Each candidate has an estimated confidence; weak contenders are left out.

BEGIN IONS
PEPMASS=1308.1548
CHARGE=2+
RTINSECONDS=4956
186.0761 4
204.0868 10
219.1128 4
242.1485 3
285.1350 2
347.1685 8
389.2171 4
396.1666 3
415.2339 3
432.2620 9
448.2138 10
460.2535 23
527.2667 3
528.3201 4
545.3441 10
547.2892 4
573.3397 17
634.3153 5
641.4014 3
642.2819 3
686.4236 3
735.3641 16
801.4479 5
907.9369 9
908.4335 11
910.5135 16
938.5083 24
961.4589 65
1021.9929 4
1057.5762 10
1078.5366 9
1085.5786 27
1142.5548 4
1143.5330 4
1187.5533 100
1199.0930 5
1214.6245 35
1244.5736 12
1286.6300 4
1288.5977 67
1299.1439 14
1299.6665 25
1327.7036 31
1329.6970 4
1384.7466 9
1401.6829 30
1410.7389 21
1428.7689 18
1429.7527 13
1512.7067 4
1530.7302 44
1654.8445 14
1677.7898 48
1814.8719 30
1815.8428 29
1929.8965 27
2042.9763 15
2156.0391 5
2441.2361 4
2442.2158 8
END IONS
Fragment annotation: 347.1685 y3+, 448.2138 y4+, 547.2892 y5+, 634.3153 y6+, 735.3641 y7+, 961.4589 y9+, 1187.5533 y11+, 1288.5977 y12+, 1401.6829 y13+, 1530.7302 y14+, 1677.7898 y15+, 1814.8719 y16+, 907.9369 y16++, 1929.8965 y17+, 2042.9763 y18+, 1021.9929 y18++, 2156.0391 y19+, 1078.5366 y19++, 1142.5548 y21++, 1199.0930 y22++, 219.1128 b2+, 389.2171 b4+, 460.2535 b5+, 573.3397 b6+, 686.4236 b7+, 801.4479 b8+, 938.5083 b9+, 1085.5786 b10+, 1214.6245 b11+, 1327.7036 b12+, 1428.7689 b13+, 1654.8445 b15+, 1512.7067 y14-H2O+, 1410.7389 b13-H2O+, 432.2620 a5+, 545.3441 a6+, 910.5135 a9+, 1057.5762 a10+, 1299.1439 parent-H2O++, 242.1485 int(LGA), 285.1350 int(HF), 908.4335 y16++ isotope
Best hit: AFLGALLDHFEITPEPETSVTGDR (secure)
Chemical formula: C117H179N29O39
Theoretical neutral mass: 2614.2915 Da
Precursor mass error: +1.4 ppm
Explained intensity: 85%
Bonds covered: 18 of 23
Protein's organism: Homo sapiens

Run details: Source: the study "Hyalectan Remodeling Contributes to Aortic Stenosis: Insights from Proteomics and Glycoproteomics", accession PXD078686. Source organism: Homo sapiens. Human aortic valve leaflets from heart transplant donors (controls) and from patients with calcific aortic valve disease, the latter split into noncalcified and calcified regions, were profiled by extracellular matrix proteomics to study hyalectan remodelling. This dataset holds the guanidine hydrochloride (core matrisome) extracts. Sample details: material: aortic valve leaflet; extract: 4 M guanidine hydrochloride extract (core matrisome), deglycosylated. The digesting enzyme was trypsin. The instrument was Q Exactive HF, and the fragmentation method was HCD.